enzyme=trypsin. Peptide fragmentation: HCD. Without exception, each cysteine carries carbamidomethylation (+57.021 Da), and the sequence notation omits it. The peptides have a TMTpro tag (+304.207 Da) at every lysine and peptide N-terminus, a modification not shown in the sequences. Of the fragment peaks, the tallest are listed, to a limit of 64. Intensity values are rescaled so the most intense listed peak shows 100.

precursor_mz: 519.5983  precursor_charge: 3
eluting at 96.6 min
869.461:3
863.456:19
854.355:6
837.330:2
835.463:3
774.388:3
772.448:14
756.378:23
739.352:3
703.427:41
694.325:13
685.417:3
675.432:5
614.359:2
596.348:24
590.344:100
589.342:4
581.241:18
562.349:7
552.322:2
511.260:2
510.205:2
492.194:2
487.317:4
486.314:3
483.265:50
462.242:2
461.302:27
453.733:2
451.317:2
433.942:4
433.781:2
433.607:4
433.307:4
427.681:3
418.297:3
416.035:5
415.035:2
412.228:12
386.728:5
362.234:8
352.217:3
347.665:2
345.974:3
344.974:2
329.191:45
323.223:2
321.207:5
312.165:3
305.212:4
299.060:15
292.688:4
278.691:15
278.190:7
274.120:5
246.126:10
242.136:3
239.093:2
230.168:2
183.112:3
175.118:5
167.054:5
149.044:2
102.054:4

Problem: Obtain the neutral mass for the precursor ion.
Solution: 1555.773 Da, the result of (m/z minus 1.00728) times 3.

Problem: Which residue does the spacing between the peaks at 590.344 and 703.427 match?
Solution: A difference of 113.083 is observed; it matches leucine or isoleucine (L/I), residue mass 113.084.

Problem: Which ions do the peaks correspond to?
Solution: 175.118 -> y1 | 329.191 -> y3 | 510.205 -> y4 | 581.241 -> y5 | 694.325 -> y6 | 347.665 -> y6(2+) | 854.355 -> y7 | 427.681 -> y7(2+) | 362.234 -> b1 | 461.302 -> b2 | 590.344 -> b3 | 703.427 -> b4 | 863.456 -> b5 | 312.165 -> y3-NH3 | 412.228 -> y4-H3PO4 | 492.194 -> y4-H2O | 483.265 -> y5-H3PO4 | 242.136 -> y5-H3PO4(2+) | 596.348 -> y6-H3PO4 | 756.378 -> y7-H3PO4 | 837.330 -> y7-NH3 | 869.461 -> y8-H3PO4 | 685.417 -> b4-H2O | 433.307 -> a2 | 562.349 -> a3 | 675.432 -> a4 | 835.463 -> a5 | 246.126 -> IC-CO internal | 274.120 -> IC internal | 102.054 -> imm. E | 305.212 -> tag ion

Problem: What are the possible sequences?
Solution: GVEICIAT(+79.97)PGR (almost certain)

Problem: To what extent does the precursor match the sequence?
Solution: Since the calculated m/z is 519.5991, the error works out to -1.5 ppm.